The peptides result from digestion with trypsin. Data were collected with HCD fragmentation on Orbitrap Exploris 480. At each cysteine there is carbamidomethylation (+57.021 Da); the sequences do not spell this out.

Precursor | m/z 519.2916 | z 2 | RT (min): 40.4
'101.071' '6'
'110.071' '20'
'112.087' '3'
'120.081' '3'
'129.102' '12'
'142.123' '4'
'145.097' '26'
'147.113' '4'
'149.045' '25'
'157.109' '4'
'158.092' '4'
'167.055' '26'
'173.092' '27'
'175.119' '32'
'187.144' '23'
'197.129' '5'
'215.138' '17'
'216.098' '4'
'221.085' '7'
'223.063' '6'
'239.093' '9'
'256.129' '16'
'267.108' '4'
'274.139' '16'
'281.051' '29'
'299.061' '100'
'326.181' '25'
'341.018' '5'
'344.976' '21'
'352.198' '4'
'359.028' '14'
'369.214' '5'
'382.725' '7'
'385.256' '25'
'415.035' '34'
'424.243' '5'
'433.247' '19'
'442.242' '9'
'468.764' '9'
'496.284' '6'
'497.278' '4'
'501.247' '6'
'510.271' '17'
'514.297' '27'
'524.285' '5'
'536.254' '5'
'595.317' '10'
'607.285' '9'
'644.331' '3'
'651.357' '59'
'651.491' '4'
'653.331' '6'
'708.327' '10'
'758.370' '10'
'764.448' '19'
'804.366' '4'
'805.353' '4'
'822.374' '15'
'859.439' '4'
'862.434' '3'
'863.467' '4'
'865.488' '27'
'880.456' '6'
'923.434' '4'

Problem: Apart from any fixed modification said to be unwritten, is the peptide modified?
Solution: No modifications to list.

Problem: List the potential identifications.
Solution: TATLHEPIR
P(correct): 0.99

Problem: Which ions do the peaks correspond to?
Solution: [(110.071, "immonium H"), (112.087, "immonium R-NH3"), (145.097, "a(2)"), (157.109, "y(1)-H2O"), (158.092, "y(1)-NH3"), (173.092, "b(2)"), (175.119, "y(1)"), (187.144, "int TL-CO"), (197.129, "int TL-H2O"), (215.138, "int TL"), (256.129, "b(3)-H2O"), (267.108, "int HE"), (274.139, "b(3)"), (326.181, "y(5)^2"), (352.198, "int TLH"), (369.214, "b(4)-H2O"), (382.725, "y(6)^2"), (385.256, "y(3)"), (424.243, "y(7)-H2O^2"), (433.247, "y(7)^2"), (468.764, "y(8)^2"), (496.284, "y(4)-H2O"), (514.297, "y(4)"), (524.285, "b(5)"), (651.357, "y(5)"), (653.331, "b(6)"), (863.467, "b(8)"), (865.488, "y(7)")]

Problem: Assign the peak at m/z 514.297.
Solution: The ion at m/z 514.297 is y(4), corresponding to the last 4 residues (EPIR), charge 1+.

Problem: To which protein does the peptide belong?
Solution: Transmembrane protein (RL4078, Q1MBW6, Rhizobium johnstonii), residues 102 to 110; the same sequence is also encoded elsewhere (other genes: 9).

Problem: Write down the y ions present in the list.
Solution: y1, y3, y4, y5, y6, y7 and y8.

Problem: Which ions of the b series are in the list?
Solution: b2, b3, b5, b6 and b8.